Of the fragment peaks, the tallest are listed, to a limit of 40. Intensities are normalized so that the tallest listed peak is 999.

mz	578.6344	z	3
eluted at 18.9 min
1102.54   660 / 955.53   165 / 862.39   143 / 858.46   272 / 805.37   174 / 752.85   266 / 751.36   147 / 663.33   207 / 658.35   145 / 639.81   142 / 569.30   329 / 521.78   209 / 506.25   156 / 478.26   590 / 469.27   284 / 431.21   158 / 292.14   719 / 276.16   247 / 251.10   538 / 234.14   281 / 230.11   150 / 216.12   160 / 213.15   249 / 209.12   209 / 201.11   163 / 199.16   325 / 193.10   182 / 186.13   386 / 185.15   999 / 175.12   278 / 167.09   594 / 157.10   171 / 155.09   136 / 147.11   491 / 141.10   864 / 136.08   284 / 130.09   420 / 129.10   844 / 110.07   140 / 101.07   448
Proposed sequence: [+57.0215]-VLQPHPVTPSDTETR - outside chance, 30%; else VLQPH[+57.0215]PVTPSDTETR - outside chance, 5%; else something unlisted - favoured, 65%
Assigned peaks for the first candidate:
175.12  y1+ +R
276.16  y2+ +T
506.25  y4+ +TE
805.37  y7+ +PSD
1102.54  y10+ +PVT
157.10  b1+ +[+57.0215]-V
478.26  b4-NH3+
129.10  a1+
101.07  immonium Q
110.07  immonium H

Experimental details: Species of origin: Homo sapiens. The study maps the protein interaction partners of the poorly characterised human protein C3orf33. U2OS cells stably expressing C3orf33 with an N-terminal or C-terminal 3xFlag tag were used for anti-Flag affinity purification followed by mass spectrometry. Experimental condition: strain: U2OS; material: cells; genotype: stable expression of 3xFlag-tagged C3orf33; treatment: anti-Flag affinity purification; medium: DMEM high glucose with 10% FBS; extract: anti-Flag bead eluate (3xFlag peptide competition). Digestion: trypsin. These spectra were measured on Q Exactive.